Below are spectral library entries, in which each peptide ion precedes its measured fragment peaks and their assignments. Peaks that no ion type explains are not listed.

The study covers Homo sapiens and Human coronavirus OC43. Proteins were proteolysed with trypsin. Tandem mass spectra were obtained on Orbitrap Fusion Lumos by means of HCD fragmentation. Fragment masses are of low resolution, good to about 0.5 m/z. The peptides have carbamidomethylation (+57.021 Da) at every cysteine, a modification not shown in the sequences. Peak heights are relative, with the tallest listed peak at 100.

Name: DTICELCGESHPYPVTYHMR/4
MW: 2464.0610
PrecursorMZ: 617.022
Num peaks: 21
189.14 22 a2
217.13 24 b2
330.18 8 b3
443.20 10 y3
452.21 18 y7²⁺
578.86 25 y14³⁺
606.25 11 y4
650.81 8 y10²⁺
694.32 12 y11²⁺
707.30 57 y5
712.88 50 y17³⁺
787.71 89 y13²⁺
806.34 7 y6
867.36 60 y14²⁺
903.37 39 y7
904.42 23 y7+i
924.36 100 y15²⁺
988.46 20 y16²⁺
1068.48 13 y17²⁺
1163.55 33 y9
1164.53 27 y9+i
Assignment confidence: 99%

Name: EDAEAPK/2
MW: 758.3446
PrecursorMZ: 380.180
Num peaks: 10
129.10 20 y1-H2O
130.04 30 y1-NH3
147.08 28 y1
226.15 17 y2-H2O
244.20 100 y2
288.19 9 a3
298.17 21 b3-H2O or y3-NH3
426.27 19 y4-H2O
444.27 18 y4
612.23 6 y6-H2O
Assignment confidence: 99%